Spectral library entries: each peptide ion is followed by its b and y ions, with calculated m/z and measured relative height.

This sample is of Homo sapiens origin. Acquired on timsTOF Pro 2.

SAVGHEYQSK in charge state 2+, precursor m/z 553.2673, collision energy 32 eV
234.145 22 y2
362.203 33 y3
452.225 28 b5
525.267 54 y4
581.268 73 b6
654.309 100 y5
744.331 42 b7
791.368 16 y6
848.390 47 y7
872.390 17 b8
947.458 27 y8
959.422 39 b9
1018.495 6 y9

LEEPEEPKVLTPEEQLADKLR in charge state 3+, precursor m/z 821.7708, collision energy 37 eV
416.298 15 y3
486.777 74 y8^2
531.325 34 y4
599.825 85 y10^2
602.362 100 y5
727.314 15 b6
868.999 38 y15^2
972.547 92 y8
998.042 54 y17^2
1046.568 17 y18^2
1198.643 51 y10

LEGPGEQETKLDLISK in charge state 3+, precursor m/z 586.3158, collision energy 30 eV
234.145 19 y2
347.229 35 y3
454.230 15 b5
459.287 16 y8^2
460.313 23 y4
523.808 66 y9^2
575.340 16 y5
587.838 13 y10^2
652.359 41 y11^2
680.870 14 y12^2
688.424 6 y6
729.396 18 y13^2
757.907 100 y14^2
805.917 50 b15^2
816.519 46 y7
822.428 14 y15^2
917.567 14 y8
1046.609 6 y9
1174.668 15 y10
1360.732 8 y12

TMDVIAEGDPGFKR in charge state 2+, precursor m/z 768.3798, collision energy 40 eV
303.214 18 y2
348.122 92 b3
447.191 85 b4
450.282 15 y3
507.304 37 y4
560.275 39 b5
604.357 100 y5
631.312 7 b6
719.383 27 y6
776.405 30 y7
905.448 16 y8
932.403 9 b9
976.485 30 y9
1089.569 8 y10
1188.637 18 y11
1303.664 32 y12

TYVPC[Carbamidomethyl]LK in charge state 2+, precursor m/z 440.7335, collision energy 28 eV
260.197 78 y2
265.118 21 b2
420.228 100 y3
517.280 99 y4
616.349 96 y5

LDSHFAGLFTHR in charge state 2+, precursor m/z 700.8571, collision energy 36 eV
312.178 37 y2
316.150 24 b3
413.226 35 y3
453.209 54 b4
560.294 29 y4
600.278 46 b5
671.315 25 b6
673.378 31 y5
728.336 18 b7
730.399 79 y6
801.437 100 y7
841.420 5 b8
948.505 29 y8
988.489 12 b9
1085.564 25 y9
1172.596 19 y10
1226.595 5 b11
1287.623 11 y11

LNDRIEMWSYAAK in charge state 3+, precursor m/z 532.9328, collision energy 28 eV
218.150 71 y2
289.187 47 y3
371.198 10 b6^2
452.250 42 y4
499.262 29 b4
539.282 100 y5
612.346 52 b5
627.819 46 y10^2
685.332 93 y11^2
690.324 58 b11^2
725.362 78 y6
741.389 66 b6
742.354 80 y12^2
856.402 43 y7
872.429 44 b7

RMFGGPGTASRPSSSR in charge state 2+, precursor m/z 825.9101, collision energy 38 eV
349.183 100 y3
436.215 83 y4
492.239 48 b4
533.268 73 y5
549.260 19 b5
646.313 46 b6
689.369 42 y6
962.451 19 b10
1118.552 35 b11
1494.712 50 y15

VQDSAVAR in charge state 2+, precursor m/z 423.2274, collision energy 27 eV
228.134 14 b2
246.156 15 y2
343.161 10 b3
345.224 45 y3
416.262 34 y4
503.294 80 y5
600.299 7 b6
618.321 100 y6
746.379 24 y7